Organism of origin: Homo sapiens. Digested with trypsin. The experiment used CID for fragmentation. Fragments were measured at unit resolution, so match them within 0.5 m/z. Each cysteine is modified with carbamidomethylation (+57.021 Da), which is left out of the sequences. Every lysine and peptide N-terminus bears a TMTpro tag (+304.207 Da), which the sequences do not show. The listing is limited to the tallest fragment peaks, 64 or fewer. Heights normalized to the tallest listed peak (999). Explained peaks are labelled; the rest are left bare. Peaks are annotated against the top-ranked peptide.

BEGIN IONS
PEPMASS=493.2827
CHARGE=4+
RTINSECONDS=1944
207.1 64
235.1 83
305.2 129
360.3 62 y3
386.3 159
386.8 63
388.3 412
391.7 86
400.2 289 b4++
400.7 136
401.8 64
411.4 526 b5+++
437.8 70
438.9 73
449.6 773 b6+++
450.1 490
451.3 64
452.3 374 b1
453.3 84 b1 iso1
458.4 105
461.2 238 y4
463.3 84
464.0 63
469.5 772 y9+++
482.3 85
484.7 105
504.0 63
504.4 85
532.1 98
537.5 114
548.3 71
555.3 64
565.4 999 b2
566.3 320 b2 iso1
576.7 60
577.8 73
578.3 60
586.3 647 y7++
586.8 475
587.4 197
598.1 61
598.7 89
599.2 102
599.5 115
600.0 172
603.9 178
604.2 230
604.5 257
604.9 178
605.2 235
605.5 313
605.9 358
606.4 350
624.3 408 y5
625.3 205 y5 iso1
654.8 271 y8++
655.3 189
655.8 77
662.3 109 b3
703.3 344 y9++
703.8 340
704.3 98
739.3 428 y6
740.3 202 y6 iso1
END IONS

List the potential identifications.
FIPHKDYTANR
Probability: 99%